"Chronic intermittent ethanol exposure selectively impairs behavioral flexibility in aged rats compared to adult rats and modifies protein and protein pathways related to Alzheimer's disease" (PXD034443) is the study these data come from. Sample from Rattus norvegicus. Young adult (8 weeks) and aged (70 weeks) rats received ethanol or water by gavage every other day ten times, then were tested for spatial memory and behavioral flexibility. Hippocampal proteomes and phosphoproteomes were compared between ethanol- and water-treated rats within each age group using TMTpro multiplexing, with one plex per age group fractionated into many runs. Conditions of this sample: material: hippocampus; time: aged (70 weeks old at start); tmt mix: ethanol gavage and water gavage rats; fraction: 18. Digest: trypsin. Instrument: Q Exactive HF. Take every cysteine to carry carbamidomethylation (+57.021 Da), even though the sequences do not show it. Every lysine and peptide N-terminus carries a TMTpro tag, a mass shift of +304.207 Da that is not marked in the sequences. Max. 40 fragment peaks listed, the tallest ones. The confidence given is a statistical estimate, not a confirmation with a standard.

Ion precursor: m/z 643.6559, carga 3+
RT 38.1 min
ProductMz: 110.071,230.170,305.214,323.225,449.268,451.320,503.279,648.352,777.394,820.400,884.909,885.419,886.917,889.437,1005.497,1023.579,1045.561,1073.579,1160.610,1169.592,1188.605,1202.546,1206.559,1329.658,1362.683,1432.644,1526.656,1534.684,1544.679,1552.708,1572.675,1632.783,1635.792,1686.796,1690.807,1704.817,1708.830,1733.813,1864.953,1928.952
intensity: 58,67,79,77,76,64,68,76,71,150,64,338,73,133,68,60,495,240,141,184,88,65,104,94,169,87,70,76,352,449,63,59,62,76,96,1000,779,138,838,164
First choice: unassigned